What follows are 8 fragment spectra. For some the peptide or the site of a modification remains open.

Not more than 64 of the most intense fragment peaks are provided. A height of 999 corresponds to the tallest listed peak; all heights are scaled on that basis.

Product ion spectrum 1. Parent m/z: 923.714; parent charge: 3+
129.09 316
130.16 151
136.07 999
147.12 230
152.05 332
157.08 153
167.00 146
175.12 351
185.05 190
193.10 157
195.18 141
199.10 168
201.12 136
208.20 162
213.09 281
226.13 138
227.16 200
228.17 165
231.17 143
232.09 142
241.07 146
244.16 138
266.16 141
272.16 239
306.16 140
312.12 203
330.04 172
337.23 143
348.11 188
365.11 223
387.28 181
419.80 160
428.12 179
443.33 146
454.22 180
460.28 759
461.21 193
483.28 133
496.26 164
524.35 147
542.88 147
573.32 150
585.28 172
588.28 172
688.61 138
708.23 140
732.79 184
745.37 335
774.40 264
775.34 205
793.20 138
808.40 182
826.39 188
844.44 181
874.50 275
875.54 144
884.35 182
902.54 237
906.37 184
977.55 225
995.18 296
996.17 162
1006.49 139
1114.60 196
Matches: unknown
Measured neutral mass: 2768.120 Da

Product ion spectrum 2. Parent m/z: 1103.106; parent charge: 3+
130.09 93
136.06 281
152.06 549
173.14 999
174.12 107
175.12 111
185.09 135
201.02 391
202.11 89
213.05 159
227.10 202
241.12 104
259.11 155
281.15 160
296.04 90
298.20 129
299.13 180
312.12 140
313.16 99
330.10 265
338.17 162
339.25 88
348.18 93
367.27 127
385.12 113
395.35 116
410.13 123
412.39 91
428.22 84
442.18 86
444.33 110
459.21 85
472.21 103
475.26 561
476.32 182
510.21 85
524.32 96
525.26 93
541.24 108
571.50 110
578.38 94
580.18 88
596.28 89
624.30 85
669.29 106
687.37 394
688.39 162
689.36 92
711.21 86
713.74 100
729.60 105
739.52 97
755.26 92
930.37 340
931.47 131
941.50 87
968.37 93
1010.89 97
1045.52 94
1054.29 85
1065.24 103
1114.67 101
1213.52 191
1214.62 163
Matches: no confident match
Measured neutral mass: 3306.296 Da

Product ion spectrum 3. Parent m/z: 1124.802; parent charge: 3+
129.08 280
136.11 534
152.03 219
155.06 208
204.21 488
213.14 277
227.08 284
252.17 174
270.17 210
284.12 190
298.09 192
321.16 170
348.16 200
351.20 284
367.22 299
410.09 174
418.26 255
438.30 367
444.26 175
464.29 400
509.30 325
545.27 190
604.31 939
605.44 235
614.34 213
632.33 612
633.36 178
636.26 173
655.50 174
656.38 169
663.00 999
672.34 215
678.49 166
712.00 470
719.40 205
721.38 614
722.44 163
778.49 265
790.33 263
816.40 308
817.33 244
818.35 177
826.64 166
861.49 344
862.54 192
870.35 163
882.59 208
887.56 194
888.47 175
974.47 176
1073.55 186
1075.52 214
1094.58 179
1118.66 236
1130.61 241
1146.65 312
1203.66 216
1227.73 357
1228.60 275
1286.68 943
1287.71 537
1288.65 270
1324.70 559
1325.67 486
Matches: no reliable match
Measured neutral mass: 3371.384 Da

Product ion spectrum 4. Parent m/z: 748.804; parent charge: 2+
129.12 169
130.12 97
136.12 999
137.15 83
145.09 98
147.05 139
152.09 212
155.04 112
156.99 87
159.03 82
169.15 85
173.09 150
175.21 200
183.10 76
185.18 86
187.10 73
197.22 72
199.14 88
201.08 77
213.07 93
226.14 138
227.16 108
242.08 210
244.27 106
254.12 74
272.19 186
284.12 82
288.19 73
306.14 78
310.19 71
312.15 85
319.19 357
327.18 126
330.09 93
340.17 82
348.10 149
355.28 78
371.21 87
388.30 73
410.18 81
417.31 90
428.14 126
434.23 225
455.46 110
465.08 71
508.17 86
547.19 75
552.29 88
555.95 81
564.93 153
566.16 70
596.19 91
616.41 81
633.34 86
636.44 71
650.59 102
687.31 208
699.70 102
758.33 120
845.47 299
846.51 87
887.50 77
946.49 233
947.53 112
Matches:
1. TAS(ph)LTSAAS(ph)IDGSR [highly likely, 90%]
Elemental formula: C53H95N17O29P2
Calculated monoisotopic mass: 1495.5957 Da
Protein match: Protein NDRG2 (Ndrg2, Q9QYG0)
Protein positions: 330-343
Measured neutral mass: 1495.593 Da
Order not shown by the fragments: T1-A2, L4-S9, G12-S13
What each peak is: {"319.19": "y3", "845.47": "y9-H3PO4", "946.49": "y10-H3PO4", "434.23": "y4", "242.08": "b3-H3PO4", "687.31": "y7-H3PO4", "175.21": "y1", "173.09": "b2", "758.33": "y8-H3PO4", "947.53": "y10-H3PO4 M+1", "155.04": "b2-H2O", "145.09": "a2", "846.51": "y9-H3PO4 M+1", "312.15": "a3", "340.17": "b3", "616.41": "y6-H3PO4", "355.28": "b4-H3PO4", "547.19": "y5"}

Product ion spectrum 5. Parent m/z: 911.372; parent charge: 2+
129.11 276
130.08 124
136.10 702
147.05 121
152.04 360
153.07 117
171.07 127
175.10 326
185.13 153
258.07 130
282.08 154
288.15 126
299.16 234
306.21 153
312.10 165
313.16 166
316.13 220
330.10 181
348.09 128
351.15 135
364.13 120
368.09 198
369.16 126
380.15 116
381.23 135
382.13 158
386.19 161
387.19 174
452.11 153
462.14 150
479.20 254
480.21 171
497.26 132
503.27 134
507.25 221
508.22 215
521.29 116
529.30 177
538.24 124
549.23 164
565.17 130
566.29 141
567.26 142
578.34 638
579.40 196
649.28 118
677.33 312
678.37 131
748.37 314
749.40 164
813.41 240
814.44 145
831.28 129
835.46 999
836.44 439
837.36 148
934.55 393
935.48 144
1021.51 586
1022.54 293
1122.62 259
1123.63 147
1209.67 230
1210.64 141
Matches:
1. ES(ph)SNDSTSVSAVASNMR [about even, 55%]
2. ESS(ph)NDSTSVSAVASNMR [about even, 40%]
These differ only in where the modification sits.
Protein match: Muscarinic acetylcholine receptor M2 (Chrm2, Q9ERZ4)
Protein positions: 281-297
Measured neutral mass: 1820.729 Da
What each peak is for the first candidate: {"835.46": "y8", "578.34": "y5", "1021.51": "y10", "836.44": "y8 M+1", "934.55": "y9", "175.10": "y1", "748.37": "y7", "677.33": "y6", "1022.54": "y10 M+1", "1122.62": "y11", "1209.67": "y12", "507.25": "y4", "579.40": "y5 M+1", "749.40": "y7 M+1", "306.21": "y2", "1123.63": "y11 M+1", "935.48": "y9 M+1", "1210.64": "y12 M+1", "678.37": "y6 M+1", "288.15": "y2-H2O"}

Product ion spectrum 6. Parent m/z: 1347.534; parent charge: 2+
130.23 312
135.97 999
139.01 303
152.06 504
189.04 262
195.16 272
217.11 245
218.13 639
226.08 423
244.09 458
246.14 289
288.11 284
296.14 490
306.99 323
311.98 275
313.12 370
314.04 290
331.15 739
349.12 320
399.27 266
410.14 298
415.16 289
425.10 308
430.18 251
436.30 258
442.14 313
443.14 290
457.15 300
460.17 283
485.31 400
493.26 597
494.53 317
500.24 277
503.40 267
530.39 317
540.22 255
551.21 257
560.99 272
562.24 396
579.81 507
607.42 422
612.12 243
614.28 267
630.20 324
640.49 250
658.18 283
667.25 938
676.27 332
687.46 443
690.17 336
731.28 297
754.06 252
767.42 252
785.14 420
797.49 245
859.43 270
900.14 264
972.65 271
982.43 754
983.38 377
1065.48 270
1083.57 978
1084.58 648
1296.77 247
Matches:
1. SENESLS(ph)PEESENVTGEESSGSMAK [more likely than not, 80%]
2. SENESLSPEES(ph)ENVTGEESSGSMAK [less likely, 10%]
These differ only in where the modification sits.
Protein match: Actin-histidine N-methyltransferase (Setd3, Q91WC0)
Protein positions: 565-589
Measured neutral mass: 2693.053 Da
What each peak is for the first candidate: {"1083.57": "y11", "667.25": "y7", "982.43": "y10", "331.15": "b3", "1084.58": "y11 M+1", "218.13": "y2", "493.26": "y5", "983.38": "y10 M+1", "313.12": "b3-H2O", "349.12": "y3", "442.14": "b4-H2O", "460.17": "b4", "1065.48": "y11-H2O or y20-H2O²⁺", "189.04": "a2", "436.30": "y4", "1296.77": "y13", "217.11": "b2"}

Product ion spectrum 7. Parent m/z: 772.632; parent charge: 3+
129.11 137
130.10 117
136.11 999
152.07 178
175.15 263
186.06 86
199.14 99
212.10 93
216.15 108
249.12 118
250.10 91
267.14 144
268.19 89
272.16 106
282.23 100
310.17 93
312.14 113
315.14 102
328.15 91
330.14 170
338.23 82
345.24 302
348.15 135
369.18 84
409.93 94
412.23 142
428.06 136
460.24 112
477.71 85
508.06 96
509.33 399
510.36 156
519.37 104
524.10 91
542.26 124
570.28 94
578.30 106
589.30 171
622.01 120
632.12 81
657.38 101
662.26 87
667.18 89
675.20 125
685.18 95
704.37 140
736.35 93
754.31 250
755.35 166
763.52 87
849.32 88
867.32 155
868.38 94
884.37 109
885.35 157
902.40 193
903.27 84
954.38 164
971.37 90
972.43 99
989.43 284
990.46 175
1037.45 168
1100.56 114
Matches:
1. EDSTHDSLSQESES(ph)DEDGIR [about even, 60%]
2. EDSTHDSLSQES(ph)ESDEDGIR [less likely, 35%]
These differ only in where the modification sits.
Protein match: RNA polymerase II-associated protein 3 (Rpap3, Q9D706)
Protein positions: 109-128
Measured neutral mass: 2314.874 Da
What each peak is for the first candidate: {"345.24": "y3", "989.43": "y9-H3PO4", "175.15": "y1", "754.31": "b7-H2O", "902.40": "y8-H3PO4", "990.46": "y9-H3PO4 M+1", "589.30": "y5", "954.38": "b9-H2O", "885.35": "b8", "867.32": "b8-H2O", "704.37": "y6", "1100.56": "b10", "460.24": "y4", "972.43": "b9", "685.18": "b6", "570.28": "b5", "868.38": "b8-H2O M+1", "903.27": "y8-H3PO4 M+1"}

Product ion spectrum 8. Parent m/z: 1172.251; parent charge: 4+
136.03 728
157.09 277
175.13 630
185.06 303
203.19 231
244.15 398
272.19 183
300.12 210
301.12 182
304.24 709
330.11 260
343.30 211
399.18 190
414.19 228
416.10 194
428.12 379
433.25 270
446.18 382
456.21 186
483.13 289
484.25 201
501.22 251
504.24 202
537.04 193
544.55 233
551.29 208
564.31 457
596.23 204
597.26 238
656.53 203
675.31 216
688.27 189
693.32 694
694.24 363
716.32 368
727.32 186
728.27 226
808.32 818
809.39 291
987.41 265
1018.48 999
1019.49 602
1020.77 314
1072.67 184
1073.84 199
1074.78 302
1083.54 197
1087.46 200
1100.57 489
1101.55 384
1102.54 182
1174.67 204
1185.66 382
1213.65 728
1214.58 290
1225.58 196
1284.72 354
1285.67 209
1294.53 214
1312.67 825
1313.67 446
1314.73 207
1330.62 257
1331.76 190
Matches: unassigned
Measured neutral mass: 4684.975 Da

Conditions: The sample analysed here came from Mus musculus. Instrument for these spectra: Orbitrap Fusion Lumos. Low-resolution MS/MS; allow 0.5 m/z on fragment masses.